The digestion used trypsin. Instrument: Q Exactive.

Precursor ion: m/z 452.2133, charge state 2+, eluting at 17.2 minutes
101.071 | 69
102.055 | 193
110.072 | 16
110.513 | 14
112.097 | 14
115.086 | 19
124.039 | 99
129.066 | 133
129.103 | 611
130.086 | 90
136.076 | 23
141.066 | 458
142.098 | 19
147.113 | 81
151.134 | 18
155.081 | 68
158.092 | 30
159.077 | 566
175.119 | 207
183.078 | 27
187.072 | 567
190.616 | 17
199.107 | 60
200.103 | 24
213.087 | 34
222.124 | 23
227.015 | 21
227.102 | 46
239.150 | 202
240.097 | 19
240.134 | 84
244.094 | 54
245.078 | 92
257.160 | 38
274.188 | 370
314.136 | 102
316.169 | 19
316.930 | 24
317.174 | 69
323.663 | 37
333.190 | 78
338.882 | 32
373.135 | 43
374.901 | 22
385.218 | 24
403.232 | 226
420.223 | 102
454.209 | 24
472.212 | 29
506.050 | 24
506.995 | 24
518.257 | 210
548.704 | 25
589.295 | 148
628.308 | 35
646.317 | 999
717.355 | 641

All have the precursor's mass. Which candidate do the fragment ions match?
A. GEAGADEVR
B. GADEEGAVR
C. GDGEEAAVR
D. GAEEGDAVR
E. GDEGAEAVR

A
Looking at matched b and y ions, we get 9 for A, 5 for B, 2 for C, 5 for D and 2 for E.

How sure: 99%
Matched peaks: {"175.12": "y1", "274.19": "y2", "403.23": "y3", "518.26": "y4", "589.30": "y5", "646.32": "y6", "323.66": "y6^2", "717.36": "y7", "187.07": "b2", "158.09": "y1-NH3", "257.16": "y2-NH3", "385.22": "y3-H2O", "628.31": "y6-H2O", "240.10": "b3-H2O", "159.08": "a2", "101.07": "AG-CO internal", "129.07": "AG internal", "200.10": "AGA internal", "244.09": "GAD internal", "245.08": "DE internal", "373.14": "GADE internal", "102.06": "immonium E"}